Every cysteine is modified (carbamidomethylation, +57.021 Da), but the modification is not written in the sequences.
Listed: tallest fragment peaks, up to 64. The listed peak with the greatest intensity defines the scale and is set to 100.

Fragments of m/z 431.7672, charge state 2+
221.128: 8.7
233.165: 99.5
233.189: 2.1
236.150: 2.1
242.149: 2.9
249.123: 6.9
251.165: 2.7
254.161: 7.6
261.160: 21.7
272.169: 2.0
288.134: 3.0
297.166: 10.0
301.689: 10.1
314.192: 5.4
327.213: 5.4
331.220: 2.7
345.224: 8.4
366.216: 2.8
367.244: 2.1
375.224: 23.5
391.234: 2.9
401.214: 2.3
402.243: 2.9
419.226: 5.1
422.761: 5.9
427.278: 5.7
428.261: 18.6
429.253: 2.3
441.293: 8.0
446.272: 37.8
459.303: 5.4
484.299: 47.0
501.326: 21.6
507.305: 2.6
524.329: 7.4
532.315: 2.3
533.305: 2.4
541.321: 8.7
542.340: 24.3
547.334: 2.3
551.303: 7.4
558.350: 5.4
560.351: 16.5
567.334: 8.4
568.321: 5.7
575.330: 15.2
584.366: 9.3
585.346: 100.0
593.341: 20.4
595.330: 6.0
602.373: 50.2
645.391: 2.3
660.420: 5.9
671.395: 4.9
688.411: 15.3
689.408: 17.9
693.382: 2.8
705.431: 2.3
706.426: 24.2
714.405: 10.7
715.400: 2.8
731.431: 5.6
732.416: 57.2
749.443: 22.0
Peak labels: 331.220 -> y2 +RR, 501.326 -> y4 +GI, 251.165 -> y4^2, 602.373 -> y5 +T, 301.689 -> y5^2, 749.443 -> y6 +F, 375.224 -> y6^2, 261.160 -> b2 +LF, 419.226 -> b4 +TG, 532.315 -> b5 +I, 688.411 -> b6 +R, 314.192 -> y2-17, 427.278 -> y3-17, 484.299 -> y4-17, 584.366 -> y5-18, 585.346 -> y5-17, 731.431 -> y6-18, 732.416 -> y6-17, 366.216 -> y6-18^2, 401.214 -> b4-18, 671.395 -> b6-17, 233.165 -> a2, 391.234 -> a4, 660.420 -> a6, 422.761 -> prec-18^2, 221.128 -> int. FT-28, 249.123 -> int. FT, 327.213 -> int. GIR, 428.261 -> int. TGIR
Likeliest peptide: LFTGIRR (prob. 0.99)
Modifications: none; Elemental formula: C39H67N13O9; Error: +1.6 ppm; Explained intensity: 66%; Bond coverage: 6 of 6; Protein match: Flagellum targeting protein kharon1 (LMXM_36_5850, E9AU20); Residues: 79-85; Measured neutral mass: 861.520 Da; Residues the ladder does not order: none

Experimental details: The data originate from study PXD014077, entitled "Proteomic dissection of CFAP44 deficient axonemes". The sample is from Leishmania mexicana MHOM/GT/2001/U1103. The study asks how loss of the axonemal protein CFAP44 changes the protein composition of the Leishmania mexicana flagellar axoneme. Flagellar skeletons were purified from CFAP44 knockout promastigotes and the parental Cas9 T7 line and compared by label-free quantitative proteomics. Conditions of this sample: strain: MHOM/GT/2001/U1103 Cas9 T7; material: flagellar skeletons (axonemes) of promastigotes; genotype: parental (Cas9 T7); extract: detergent- and salt-insoluble flagellar skeleton fraction. Digestion enzyme: trypsin. The fragmentation method was HCD, and the measurements were made on Q Exactive.